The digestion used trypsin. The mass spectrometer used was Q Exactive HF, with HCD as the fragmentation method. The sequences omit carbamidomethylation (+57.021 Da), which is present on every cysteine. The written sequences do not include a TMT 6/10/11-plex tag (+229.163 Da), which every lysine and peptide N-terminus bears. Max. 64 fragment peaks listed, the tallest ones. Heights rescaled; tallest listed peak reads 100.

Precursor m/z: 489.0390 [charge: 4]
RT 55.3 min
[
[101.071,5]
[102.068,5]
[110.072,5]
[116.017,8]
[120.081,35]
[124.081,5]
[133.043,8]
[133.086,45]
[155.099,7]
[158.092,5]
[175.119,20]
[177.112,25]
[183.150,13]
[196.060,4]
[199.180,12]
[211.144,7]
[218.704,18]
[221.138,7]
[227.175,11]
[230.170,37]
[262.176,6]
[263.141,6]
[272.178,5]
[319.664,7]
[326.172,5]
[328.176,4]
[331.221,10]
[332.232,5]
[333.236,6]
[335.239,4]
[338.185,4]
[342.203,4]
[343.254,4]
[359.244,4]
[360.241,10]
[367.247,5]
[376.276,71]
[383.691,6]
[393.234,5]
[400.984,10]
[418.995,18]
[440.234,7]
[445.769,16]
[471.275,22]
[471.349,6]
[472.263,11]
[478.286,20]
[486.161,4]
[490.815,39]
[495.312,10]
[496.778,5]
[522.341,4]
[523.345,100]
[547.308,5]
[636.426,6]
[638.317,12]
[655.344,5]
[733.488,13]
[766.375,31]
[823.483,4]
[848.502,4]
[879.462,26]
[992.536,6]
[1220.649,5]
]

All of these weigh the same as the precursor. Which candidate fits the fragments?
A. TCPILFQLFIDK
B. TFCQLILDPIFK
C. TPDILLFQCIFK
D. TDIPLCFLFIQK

Answer: B (TFCQLILDPIFK). b and y ions matched in the spectrum: 2 for A, 14 for B, 5 for C and 2 for D.

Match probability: 0.99
Peak labels: imm. Q (101.07); imm. F (120.08); imm. C(cam) (133.04); int(PI-CO) (183.15); int(LI-CO) (199.18); int(PI) (211.14); int(LI) (227.18); intact tag (230.17); y2^2 (262.18); int(LDP) (326.17); b1 (331.22); int(ILD) (342.20); y1-NH3 (359.24); y4^2 (367.25); y1 (376.28); b2 (478.29); y2 (523.35); y3 (636.43); b3 (638.32); y4 (733.49); b4 (766.38); y5 (848.50); b5 (879.46); b6 (992.54); b8 (1220.65)